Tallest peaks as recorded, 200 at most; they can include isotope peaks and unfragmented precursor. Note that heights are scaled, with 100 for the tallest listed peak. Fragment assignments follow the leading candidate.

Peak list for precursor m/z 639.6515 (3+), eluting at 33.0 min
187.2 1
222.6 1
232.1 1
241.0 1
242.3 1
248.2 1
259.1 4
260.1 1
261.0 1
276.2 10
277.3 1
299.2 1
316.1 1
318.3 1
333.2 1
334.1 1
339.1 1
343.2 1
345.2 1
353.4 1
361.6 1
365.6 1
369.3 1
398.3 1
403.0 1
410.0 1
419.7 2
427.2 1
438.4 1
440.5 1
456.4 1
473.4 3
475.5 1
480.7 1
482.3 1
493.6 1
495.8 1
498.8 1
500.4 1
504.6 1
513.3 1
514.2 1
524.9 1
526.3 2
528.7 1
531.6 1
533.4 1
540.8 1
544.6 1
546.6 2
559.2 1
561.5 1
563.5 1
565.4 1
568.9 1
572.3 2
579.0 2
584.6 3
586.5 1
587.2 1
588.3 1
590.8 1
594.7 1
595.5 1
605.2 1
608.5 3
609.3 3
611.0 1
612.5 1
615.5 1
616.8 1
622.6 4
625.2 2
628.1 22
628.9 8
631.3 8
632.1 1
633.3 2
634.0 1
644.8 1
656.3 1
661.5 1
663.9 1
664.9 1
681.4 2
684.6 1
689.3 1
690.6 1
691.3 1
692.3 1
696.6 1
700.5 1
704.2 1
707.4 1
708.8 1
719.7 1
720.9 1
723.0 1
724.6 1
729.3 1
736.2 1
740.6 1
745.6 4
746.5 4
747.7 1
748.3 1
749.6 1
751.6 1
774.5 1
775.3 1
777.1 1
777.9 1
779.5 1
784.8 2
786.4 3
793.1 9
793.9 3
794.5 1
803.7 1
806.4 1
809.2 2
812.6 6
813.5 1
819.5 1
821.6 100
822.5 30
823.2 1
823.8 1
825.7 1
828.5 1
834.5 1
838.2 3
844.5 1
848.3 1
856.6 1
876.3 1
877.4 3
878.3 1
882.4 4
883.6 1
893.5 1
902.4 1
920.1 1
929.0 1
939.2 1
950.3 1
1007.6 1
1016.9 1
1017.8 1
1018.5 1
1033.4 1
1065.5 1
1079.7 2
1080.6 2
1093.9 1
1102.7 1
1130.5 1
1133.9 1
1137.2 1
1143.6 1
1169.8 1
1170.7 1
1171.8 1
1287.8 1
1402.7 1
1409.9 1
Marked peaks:
473.4 → y4
746.5 → y7 +GTD
1079.7 → y9 +WF
793.1 → y14^2+
821.6 → y15^2+ +G
276.2 → b2 +FQ
812.6 → y15-H2O^2+
Best candidate: FQGPSLAHWFGTDQLGR
Match confidence: 0.99
Mods: none
Chemical formula: C88H125N25O24
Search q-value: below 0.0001

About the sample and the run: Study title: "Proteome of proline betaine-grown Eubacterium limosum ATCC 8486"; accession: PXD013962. Taxonomy: Eubacterium limosum. Conditions of this sample: strain: ATCC 8486; material: cells; medium: defined medium with 50 mM proline betaine; treatment: growth substrate proline betaine. Proteolytic enzyme: trypsin. Data were collected on Orbitrap Fusion. Expect fragment mass errors of up to 0.5 m/z.